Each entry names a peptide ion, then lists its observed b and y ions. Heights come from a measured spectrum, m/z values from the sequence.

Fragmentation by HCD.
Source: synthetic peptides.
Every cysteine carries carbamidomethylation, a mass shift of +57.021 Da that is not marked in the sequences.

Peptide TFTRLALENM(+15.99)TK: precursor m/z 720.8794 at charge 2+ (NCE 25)
[147.113, 370] y1
[248.160, 407] y2
[506.272, 130] b4
[509.239, 574] y4
[596.821, 130] y10(2+)
[597.303, 259] b10(2+)
[638.281, 278] y5
[690.393, 426] b6
[751.365, 351] y6
[803.477, 370] b7
[932.520, 999] b8
[935.487, 130] y8
[1046.563, 444] b9
[1193.598, 462] b10
[1294.646, 426] b11

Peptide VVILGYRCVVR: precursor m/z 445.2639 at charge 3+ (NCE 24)
[175.119, 10] y1
[199.144, 110] b2
[312.228, 20] b3
[455.240, 130] y7(2+)
[511.782, 210] y8(2+)
[568.324, 999] y9(2+)
[617.858, 190] y10(2+)

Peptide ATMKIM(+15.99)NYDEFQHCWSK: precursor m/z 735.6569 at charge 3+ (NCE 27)
[147.113, 428] y1
[173.092, 285] b2
[234.145, 571] y2
[359.160, 285] y5(2+)
[420.224, 285] y3
[496.724, 428] y7(2+)
[542.744, 143] b9(2+)
[545.312, 285] b5
[561.245, 571] y8(2+)
[580.255, 714] y4
[618.759, 143] y9(2+)
[692.347, 285] b6
[700.290, 428] y10(2+)
[717.314, 999] y5
[757.312, 285] y11(2+)
[806.390, 285] b7
[813.358, 143] b13(2+)
[830.830, 428] y12(2+)
[845.372, 285] y6
[887.372, 571] y13(2+)
[951.419, 285] y14(2+)
[992.441, 428] y7
[1016.939, 428] y15(2+)
[1029.929, 285] b16(2+)
[1084.480, 285] b9
[1121.483, 285] y8
[1213.523, 143] b10
[1236.510, 285] y9

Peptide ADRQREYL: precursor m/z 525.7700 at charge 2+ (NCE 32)
[132.102, 148] y1
[187.071, 74] b2
[295.165, 111] y2
[314.170, 148] b5(2+)
[343.172, 74] b3
[378.691, 259] b6(2+)
[432.738, 999] y6(2+)
[460.223, 111] b7(2+)
[471.231, 37] b4
[580.309, 74] y4
[708.367, 148] y5

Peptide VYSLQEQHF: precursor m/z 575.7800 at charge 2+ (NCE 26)
[166.086, 80] y1
[263.139, 280] b2
[303.145, 70] y2
[344.656, 10] y5(2+)
[350.171, 100] b3
[401.198, 10] y6(2+)
[431.204, 30] y3
[444.714, 30] y7(2+)
[463.255, 10] b4
[493.241, 20] b8(2+)
[526.246, 100] y8(2+)
[560.246, 90] y4
[591.314, 20] b5
[688.305, 170] y5
[801.389, 140] y6
[888.421, 999] y7
[1051.484, 140] y8

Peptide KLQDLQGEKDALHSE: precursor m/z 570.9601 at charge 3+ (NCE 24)
[148.060, 253] y1
[235.092, 885] y2
[242.186, 152] b2
[363.711, 25] b6(2+)
[370.245, 76] b3
[372.151, 291] y3
[392.222, 38] b7(2+)
[400.201, 164] y7(2+)
[464.722, 25] y8(2+)
[485.272, 253] b4
[556.273, 152] y5
[557.262, 114] y10(2+)
[578.304, 228] b10(2+)
[598.356, 114] b5
[613.804, 620] y11(2+)
[670.364, 493] b12(2+)
[671.299, 430] y6
[735.347, 784] y13(2+)
[738.894, 860] b13(2+)
[782.410, 63] b14(2+)
[791.889, 999] y14(2+)
[799.394, 114] y7
[912.479, 139] b8
[985.458, 101] y9

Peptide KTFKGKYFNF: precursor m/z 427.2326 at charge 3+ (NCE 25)
[166.086, 999] y1
[230.150, 40] b2
[280.129, 60] y2
[377.218, 50] b3
[452.240, 10] y7(2+)
[500.784, 240] b8(2+)
[505.313, 70] b4
[525.774, 20] y8(2+)
[557.806, 609] b9(2+)
[562.335, 20] b5
[576.298, 170] y9(2+)
[690.430, 20] b6
[775.377, 50] y6
[853.493, 20] b7
[903.472, 20] y7
[1000.561, 30] b8

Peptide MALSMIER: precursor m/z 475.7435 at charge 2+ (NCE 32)
[175.119, 210] y1
[203.085, 619] b2
[304.162, 60] y2
[316.169, 80] b3
[403.201, 20] b4
[417.246, 140] y3
[548.286, 270] y4
[635.318, 999] y5
[748.402, 879] y6
[819.439, 539] y7

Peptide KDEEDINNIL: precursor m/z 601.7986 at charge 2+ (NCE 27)
[132.102, 90] y1
[244.129, 10] b2
[245.186, 130] y2
[359.229, 20] y3
[365.666, 40] b6(2+)
[373.172, 20] b3
[422.688, 60] b7(2+)
[473.272, 10] y4
[479.709, 320] b8(2+)
[502.214, 40] b4
[536.251, 80] b9(2+)
[617.241, 150] b5
[730.325, 190] b6
[844.368, 240] b7
[958.411, 999] b8
[1071.495, 110] b9

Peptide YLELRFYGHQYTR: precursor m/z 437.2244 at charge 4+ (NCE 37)
[175.119, 360] y1
[276.167, 180] y2
[277.155, 40] b2
[352.677, 190] y5(2+)
[381.188, 40] y6(2+)
[439.230, 699] y3
[447.567, 90] y10(3+)
[462.720, 40] y7(2+)
[490.581, 90] y11(3+)
[490.910, 80] b11(3+)
[528.276, 140] y12(3+)
[536.254, 40] y8(2+)
[567.289, 999] y4
[614.305, 70] y9(2+)
[670.847, 230] y10(2+)
[704.347, 110] y5
[735.368, 240] y11(2+)
[735.862, 220] b11(2+)
[761.369, 150] y6
[822.451, 40] b6
[924.432, 50] y7
[1042.536, 10] b8
[1071.501, 60] y8

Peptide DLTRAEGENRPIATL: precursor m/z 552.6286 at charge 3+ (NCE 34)
[132.102, 989] y1
[229.118, 130] b2
[233.150, 689] y2
[243.637, 10] b4(2+)
[304.187, 20] y3
[330.166, 30] b3
[372.188, 10] b7(2+)
[486.267, 60] b4
[557.304, 30] b5
[571.781, 400] b10(2+)
[620.307, 70] b11(2+)
[663.860, 90] y12(2+)
[676.849, 500] b12(2+)
[686.347, 110] b6
[712.368, 999] b13(2+)
[714.384, 290] y13(2+)
[743.368, 50] b7
[762.892, 509] b14(2+)
[784.468, 40] y7
[872.411, 110] b8
[970.532, 20] y9
[986.454, 20] b9

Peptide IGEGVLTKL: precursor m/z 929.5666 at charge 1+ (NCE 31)
[260.197, 360] y2
[300.155, 240] b3
[357.177, 390] b4
[361.245, 370] y3
[456.245, 999] b5
[474.329, 529] y4
[569.329, 290] b6
[630.419, 300] y6
[670.377, 190] b7
[798.472, 280] b8
[816.483, 280] y8

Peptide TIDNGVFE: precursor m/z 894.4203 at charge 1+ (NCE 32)
[215.139, 509] b2
[295.129, 969] y2
[330.166, 380] b3
[444.209, 140] b4
[501.230, 999] b5
[565.262, 420] y5
[600.299, 180] b6

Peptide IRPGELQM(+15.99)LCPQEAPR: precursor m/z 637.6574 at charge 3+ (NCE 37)
[175.119, 50] y1
[270.192, 140] b2
[272.172, 90] y2
[333.700, 30] b6(2+)
[343.209, 140] y3
[349.185, 100] y6(2+)
[397.730, 130] b7(2+)
[429.200, 20] y7(2+)
[471.247, 210] b8(2+)
[472.251, 100] y4
[527.789, 10] b9(2+)
[553.309, 190] b5
[600.310, 80] y5
[666.393, 110] b6
[697.363, 999] y6
[794.452, 210] b7
[857.393, 250] y7
[941.487, 110] b8
[970.477, 110] y8
[1054.571, 60] b9
[1117.513, 10] y9
[1214.602, 10] b10